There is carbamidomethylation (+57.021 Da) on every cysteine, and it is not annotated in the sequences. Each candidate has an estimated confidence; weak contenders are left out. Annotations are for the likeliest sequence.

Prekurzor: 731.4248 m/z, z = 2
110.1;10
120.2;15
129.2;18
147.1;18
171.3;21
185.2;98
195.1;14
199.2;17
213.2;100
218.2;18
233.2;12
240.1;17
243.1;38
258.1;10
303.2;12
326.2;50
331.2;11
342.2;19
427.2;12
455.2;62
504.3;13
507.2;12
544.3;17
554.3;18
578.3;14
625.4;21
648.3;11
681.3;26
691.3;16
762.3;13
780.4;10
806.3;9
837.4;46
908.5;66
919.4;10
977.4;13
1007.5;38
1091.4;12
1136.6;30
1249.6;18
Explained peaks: y1 (147.1), y2 (218.2), y3 (331.2), y5 (544.3), y6 (681.3), y7 (780.4), y8 (837.4), y9 (908.5), y10 (1007.5), y10^2+ (504.3), y11 (1136.6), y12 (1249.6), b2 (213.2), b3 (326.2), b4 (455.2), b5 (554.3), b2-H2O (195.1), a2 (185.2), a4 (427.2), b6 or y12^2+ (625.4), imm(H) (110.1)
Best hit: (ac)-AVLEVAGVHNVLAK
Est. probability: 0.85
Modified residues: acetylation on the N-terminus | Matched intensity: 71% | Bond coverage: 11 of 13 | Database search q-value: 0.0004 | Measured neutral mass: 1460.835 Da | Order not shown by the fragments: A1-V2, N10-V11

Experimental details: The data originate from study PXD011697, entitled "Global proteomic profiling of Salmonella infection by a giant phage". Species: Salmonella phage SPN3US. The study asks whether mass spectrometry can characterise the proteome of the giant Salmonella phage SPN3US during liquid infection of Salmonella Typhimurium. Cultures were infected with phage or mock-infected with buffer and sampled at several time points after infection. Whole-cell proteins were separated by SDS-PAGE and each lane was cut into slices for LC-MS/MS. Sample conditions: material: cells; medium: M9CA medium with glucose. Protease used: trypsin. Note that the instrument was Orbitrap Fusion Lumos. Fragment m/z values are accurate only to about 0.5.